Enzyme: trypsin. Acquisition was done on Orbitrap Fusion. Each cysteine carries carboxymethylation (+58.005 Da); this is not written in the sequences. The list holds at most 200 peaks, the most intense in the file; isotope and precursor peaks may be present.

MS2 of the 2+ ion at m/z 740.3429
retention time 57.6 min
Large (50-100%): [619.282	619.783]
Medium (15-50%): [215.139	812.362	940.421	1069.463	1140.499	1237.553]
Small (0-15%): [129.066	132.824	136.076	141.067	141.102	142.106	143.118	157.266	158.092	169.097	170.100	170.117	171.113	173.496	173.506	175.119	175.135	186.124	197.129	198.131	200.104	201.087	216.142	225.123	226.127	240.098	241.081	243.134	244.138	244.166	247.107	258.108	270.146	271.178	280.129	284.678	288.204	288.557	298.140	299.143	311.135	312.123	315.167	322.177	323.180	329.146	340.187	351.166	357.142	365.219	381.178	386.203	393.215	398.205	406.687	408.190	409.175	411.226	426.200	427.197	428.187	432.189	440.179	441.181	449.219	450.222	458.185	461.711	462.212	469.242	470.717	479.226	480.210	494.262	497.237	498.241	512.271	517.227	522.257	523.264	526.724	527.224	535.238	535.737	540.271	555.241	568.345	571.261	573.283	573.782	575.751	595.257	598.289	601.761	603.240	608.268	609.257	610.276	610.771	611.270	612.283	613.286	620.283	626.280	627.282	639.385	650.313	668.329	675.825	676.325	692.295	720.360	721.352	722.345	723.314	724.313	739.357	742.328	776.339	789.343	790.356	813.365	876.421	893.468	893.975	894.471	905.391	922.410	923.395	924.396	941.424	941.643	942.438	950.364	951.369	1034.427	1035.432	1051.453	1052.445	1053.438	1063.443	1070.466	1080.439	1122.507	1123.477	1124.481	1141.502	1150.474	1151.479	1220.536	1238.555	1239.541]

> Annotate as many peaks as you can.
y1 175.119
y2 288.204
y3 449.219
y4 612.283
y6 812.362
y6^2 406.687
y7 940.421
y7^2 470.717
y8 1069.463
y8^2 535.238
y9 1140.499
y10 1237.553
y10^2 619.282
y11^2 675.825
b2 243.134
b3 340.187
b4 411.226
b5 540.271
b6 668.329
y1-NH3 158.092
y2-NH3 271.178
y3-NH3 432.189
y4-NH3 595.257
y5-H2O 723.314
y7-H2O 922.410
y7-NH3 923.395
y7-H2O^2 461.711
y8-H2O 1051.453
y8-NH3^2 526.724
y9-NH3 1123.477
y10-NH3 1220.536
y10-H2O^2 610.276
y10-NH3^2 610.771
b2-H2O 225.123
b3-H2O 322.177
b4-H2O 393.215
b5-H2O 522.257
b6-H2O 650.313
b7-H2O 721.352
a2 215.139
a5 512.271
PA-CO internal 141.102
PA internal 169.097
QA internal 200.104
AE internal 201.087
EQ-H2O internal 240.098
EQ internal 258.108
PAE-H2O internal 280.129
PAE internal 298.140
AEQ-H2O internal 311.135
AEQ internal 329.146
PAEQ internal 426.200
PAEQA internal 497.237
PAEQAE internal 626.280
imm. Y 136.076
PA-CO internal iso1 142.106
PA internal iso1 170.100
a2 iso1 216.142
b2-H2O iso1 226.127
b2 iso1 244.138
PAE internal iso1 299.143
b3-H2O iso1 323.180
y3 iso1 450.222
y7-H2O^2 iso1 462.212
PAEQA internal iso1 498.241
b5-H2O iso1 523.264
y8-NH3^2 iso1 527.224
y8^2 iso1 535.737
y10-NH3^2 iso1 611.270
y4 iso1 613.286
y10^2 iso1 619.783
y10^2 iso2 620.283
PAEQAE internal iso1 627.282
y11^2 iso1 676.325
y5-H2O iso1 724.313
y6 iso1 813.365
y7-NH3 iso1 924.396
y7 iso1 941.424
y8 iso1 1070.466
y9-NH3 iso1 1124.481
y9 iso1 1141.502
y10 iso1 1238.555

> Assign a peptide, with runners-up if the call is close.
ELPAEQAEYCIR
Match probability: 0.99
Other contenders: n/a

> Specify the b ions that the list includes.
b2, b3, b4, b5 and b6.

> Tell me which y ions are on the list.
y1, y2, y3, y4, y6, y7, y8, y9, y10 and y11.

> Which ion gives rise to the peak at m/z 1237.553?
The m/z 1237.553 peak is y10, meaning the last 10 residues (PAEQAEYCIR), charge 1+.